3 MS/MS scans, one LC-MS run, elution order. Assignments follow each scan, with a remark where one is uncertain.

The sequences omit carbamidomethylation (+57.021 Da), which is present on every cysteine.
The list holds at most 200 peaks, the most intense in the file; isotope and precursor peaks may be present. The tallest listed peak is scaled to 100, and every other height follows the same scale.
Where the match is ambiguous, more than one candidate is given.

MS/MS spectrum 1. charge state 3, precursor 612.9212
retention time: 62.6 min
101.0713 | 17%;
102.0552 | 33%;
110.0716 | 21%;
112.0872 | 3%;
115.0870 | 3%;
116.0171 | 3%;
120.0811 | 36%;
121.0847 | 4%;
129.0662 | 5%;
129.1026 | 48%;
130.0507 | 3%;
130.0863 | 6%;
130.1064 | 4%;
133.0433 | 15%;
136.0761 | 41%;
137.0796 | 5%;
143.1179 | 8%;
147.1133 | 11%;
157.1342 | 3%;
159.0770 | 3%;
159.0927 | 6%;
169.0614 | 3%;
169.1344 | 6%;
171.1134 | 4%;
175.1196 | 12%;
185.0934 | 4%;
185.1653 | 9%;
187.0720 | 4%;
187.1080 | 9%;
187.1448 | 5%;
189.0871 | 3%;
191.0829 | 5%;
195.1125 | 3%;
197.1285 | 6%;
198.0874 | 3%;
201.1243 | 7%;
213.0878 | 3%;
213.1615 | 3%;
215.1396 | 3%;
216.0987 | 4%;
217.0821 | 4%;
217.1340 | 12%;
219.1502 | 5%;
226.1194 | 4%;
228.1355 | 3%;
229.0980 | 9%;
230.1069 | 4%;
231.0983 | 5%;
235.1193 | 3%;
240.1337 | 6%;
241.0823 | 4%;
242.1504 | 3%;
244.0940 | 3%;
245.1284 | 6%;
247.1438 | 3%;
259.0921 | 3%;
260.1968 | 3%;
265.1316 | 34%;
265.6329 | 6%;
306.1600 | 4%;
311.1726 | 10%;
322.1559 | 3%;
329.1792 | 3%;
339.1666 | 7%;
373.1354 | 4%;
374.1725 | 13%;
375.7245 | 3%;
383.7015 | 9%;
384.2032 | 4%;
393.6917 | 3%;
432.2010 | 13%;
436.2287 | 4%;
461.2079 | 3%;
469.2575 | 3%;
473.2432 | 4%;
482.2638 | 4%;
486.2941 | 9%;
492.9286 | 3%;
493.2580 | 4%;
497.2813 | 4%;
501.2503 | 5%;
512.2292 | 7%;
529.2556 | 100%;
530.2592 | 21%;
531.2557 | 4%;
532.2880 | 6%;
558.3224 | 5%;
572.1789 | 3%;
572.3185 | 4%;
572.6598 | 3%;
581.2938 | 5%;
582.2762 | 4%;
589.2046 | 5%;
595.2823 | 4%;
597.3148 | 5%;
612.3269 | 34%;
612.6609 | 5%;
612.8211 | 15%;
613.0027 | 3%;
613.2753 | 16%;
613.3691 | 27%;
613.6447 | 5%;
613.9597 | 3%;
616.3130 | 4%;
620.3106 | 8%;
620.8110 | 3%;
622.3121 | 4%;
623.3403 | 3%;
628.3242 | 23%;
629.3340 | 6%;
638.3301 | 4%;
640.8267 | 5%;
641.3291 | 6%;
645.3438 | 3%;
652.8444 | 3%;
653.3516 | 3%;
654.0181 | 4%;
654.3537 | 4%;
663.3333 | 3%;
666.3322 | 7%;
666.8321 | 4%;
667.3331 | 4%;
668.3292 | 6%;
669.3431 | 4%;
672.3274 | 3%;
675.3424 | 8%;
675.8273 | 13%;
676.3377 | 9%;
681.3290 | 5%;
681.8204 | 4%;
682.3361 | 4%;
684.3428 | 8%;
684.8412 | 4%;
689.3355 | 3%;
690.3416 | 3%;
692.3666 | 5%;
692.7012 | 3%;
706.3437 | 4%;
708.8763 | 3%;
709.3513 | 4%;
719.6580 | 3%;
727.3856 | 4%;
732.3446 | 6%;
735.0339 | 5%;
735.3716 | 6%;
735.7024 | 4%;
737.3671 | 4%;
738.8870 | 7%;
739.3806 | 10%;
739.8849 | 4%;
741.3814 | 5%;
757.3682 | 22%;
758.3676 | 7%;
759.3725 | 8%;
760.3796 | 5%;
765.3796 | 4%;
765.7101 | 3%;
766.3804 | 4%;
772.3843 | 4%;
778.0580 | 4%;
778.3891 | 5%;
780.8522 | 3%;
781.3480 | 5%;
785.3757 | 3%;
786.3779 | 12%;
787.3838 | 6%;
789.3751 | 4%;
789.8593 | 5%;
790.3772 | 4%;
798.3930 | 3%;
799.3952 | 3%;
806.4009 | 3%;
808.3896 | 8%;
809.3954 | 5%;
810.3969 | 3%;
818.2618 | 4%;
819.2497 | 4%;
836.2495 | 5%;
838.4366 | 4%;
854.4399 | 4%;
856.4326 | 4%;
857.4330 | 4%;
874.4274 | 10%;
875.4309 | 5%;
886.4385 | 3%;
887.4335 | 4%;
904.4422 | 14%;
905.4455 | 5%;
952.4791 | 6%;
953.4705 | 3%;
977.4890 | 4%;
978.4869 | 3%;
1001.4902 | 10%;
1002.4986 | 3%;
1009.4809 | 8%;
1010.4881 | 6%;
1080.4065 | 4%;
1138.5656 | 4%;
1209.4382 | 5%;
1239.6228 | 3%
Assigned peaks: 529.2556 is y4, 120.0811 is F immonium, 265.1316 is y4^2+, 102.0552 is E immonium, 628.3242 is y5, 757.3682 is y6, 530.2592 is y4 iso1, 133.0433 is C(cam) immonium, 904.4422 is y7, 374.1725 is internal PFE, 432.2010 is y3, 175.1196 is y1, 1001.4902 is y8, 512.2292 is y4-17, 758.3676 is y6 iso1, 265.6329 is y4^2+ iso1, 501.2503 is y8^2+, 905.4455 is y7 iso1, 1209.4382 is b11, 589.2046 is b6, 819.2497 is b8-17, 187.0720 is b2, 473.2432 is internal PFEV, 818.2618 is b8-18, 121.0847 is F immonium iso1, 1002.4986 is y8 iso1, 159.0770 is a2, 461.2079 is internal SPFE, 112.0872 is R-17 immonium, 572.1789 is b6-17, 169.0614 is b2-18
Putative peptide: ADCNGACSPFEVPPCR
Probability: 99%

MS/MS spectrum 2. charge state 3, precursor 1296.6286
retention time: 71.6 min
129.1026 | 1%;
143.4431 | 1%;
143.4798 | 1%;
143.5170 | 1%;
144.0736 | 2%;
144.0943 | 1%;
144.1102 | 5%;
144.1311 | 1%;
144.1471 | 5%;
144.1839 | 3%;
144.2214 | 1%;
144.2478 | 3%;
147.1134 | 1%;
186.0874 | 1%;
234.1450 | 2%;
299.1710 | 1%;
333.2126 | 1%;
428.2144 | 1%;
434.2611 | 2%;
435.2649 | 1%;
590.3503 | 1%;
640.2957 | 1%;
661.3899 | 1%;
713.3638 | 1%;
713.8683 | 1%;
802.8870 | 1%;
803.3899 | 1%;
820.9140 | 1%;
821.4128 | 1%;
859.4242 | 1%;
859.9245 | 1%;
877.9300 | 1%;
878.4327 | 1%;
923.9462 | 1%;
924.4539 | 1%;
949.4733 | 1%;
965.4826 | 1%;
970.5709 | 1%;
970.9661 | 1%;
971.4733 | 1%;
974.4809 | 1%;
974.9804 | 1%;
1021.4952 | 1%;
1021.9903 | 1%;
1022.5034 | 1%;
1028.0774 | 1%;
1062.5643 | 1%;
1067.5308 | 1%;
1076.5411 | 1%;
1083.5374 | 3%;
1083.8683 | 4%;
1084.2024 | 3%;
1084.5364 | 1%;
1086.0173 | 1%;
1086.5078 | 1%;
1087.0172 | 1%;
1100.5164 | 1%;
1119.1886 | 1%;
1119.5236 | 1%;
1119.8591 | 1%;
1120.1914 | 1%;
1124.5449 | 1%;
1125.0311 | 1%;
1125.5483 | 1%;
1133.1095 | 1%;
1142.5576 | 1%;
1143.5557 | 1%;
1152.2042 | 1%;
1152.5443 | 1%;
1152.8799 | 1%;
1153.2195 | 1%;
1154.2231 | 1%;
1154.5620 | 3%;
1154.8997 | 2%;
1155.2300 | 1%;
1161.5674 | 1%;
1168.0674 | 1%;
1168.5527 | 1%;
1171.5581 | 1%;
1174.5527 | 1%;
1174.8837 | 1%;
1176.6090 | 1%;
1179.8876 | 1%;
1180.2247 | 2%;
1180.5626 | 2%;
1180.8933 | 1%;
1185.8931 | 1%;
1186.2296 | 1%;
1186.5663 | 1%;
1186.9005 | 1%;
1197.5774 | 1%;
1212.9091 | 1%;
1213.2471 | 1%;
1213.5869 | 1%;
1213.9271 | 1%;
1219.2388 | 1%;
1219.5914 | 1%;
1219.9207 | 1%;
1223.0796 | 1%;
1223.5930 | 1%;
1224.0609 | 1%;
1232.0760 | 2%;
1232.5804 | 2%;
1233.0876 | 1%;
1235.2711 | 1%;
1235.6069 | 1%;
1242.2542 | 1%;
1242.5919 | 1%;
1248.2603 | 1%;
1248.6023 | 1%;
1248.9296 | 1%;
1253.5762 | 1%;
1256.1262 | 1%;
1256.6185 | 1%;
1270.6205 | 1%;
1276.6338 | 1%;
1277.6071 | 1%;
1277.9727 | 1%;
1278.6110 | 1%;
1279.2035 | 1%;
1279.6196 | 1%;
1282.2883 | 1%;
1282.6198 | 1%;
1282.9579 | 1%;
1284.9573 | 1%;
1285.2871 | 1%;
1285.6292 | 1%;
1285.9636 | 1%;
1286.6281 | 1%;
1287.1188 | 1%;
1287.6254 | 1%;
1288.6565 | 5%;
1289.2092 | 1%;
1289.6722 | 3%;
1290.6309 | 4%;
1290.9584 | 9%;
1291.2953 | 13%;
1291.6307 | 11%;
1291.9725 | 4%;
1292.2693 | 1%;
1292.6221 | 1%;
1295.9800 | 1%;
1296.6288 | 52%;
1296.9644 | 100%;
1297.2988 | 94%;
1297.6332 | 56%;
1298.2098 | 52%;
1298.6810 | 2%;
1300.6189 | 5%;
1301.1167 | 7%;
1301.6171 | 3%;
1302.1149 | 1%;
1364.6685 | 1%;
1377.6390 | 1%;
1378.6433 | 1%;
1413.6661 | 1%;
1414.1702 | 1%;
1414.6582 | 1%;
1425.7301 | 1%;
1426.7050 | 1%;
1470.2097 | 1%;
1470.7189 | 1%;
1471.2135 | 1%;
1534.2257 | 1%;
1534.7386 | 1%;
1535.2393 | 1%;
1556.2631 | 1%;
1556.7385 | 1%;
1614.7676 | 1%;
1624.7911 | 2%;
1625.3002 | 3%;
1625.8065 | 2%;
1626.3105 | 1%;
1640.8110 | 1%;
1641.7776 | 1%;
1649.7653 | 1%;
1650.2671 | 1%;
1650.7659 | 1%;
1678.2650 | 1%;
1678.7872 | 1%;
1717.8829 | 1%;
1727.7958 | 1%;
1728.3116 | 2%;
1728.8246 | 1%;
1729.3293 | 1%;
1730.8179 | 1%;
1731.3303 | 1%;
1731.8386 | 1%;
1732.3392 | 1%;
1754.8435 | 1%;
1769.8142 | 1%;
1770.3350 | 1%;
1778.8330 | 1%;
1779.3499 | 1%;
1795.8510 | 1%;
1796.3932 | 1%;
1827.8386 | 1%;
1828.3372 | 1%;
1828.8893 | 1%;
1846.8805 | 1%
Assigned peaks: no assignments
Putative peptide: no reliable match

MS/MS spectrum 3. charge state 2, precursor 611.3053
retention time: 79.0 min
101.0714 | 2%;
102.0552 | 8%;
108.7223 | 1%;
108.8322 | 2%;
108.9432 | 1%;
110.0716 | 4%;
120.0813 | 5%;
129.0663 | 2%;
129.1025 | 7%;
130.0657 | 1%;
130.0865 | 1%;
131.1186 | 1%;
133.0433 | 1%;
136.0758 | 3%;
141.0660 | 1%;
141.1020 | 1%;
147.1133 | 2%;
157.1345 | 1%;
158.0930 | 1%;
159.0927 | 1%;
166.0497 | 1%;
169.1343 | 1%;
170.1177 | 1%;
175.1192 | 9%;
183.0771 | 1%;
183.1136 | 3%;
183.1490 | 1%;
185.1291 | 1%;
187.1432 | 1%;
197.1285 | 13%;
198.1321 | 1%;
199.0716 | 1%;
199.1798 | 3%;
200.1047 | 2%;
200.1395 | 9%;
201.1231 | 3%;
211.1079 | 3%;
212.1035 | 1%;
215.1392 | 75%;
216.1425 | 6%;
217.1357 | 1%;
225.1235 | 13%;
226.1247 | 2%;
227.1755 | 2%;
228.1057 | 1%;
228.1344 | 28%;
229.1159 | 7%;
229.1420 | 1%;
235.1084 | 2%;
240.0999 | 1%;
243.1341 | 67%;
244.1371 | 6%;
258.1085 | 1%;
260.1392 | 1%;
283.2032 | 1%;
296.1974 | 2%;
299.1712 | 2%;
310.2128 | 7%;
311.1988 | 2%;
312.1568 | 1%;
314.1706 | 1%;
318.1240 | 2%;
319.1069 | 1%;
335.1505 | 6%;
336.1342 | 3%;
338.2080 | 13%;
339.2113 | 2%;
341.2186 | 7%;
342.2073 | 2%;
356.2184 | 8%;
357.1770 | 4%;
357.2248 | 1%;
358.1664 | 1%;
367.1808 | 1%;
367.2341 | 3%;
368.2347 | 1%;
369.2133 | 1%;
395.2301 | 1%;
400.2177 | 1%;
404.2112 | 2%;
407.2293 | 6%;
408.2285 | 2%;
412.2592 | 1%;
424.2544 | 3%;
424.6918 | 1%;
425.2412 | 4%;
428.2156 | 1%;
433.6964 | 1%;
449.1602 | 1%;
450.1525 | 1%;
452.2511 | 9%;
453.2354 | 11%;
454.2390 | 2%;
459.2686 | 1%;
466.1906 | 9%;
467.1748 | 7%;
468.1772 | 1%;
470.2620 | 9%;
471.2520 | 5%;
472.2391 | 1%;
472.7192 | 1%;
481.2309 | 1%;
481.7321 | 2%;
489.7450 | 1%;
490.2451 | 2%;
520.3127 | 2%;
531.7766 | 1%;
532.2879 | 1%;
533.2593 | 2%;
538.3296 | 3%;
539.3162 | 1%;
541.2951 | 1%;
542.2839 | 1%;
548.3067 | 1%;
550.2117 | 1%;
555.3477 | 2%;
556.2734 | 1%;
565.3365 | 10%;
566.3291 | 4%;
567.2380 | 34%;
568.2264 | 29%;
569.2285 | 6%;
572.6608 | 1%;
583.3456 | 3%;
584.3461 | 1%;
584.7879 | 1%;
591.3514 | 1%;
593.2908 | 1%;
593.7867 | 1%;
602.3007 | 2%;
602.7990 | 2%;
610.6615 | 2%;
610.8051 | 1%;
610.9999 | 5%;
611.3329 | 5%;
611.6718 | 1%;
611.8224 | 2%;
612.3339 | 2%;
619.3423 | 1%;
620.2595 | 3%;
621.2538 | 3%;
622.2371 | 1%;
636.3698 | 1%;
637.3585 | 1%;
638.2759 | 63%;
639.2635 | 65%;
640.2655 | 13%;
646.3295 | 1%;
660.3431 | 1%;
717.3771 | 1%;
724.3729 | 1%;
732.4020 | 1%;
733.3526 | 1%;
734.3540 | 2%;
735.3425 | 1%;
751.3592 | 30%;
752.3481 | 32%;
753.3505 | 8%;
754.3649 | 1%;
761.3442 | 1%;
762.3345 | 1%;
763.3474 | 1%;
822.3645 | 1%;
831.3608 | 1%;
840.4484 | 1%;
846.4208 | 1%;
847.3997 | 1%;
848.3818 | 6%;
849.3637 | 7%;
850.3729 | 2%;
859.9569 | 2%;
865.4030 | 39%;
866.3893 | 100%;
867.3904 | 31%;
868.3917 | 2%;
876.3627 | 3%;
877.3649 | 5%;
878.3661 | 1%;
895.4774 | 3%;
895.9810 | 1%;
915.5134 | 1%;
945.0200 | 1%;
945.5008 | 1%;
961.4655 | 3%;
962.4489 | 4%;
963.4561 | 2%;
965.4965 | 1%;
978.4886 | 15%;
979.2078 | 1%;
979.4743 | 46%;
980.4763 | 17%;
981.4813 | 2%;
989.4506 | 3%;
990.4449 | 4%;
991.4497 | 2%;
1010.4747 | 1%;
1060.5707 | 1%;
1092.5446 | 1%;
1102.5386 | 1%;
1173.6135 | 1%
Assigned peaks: no assignments
Putative peptide: unassigned

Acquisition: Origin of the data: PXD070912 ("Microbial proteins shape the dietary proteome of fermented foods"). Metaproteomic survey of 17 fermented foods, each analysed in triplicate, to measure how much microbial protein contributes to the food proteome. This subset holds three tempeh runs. The sample: material: tempeh; extract: SDS lysate, S-Trap tryptic peptides. Protease: trypsin. Acquisition details: instrument Orbitrap Exploris 480, fragmentation HCD.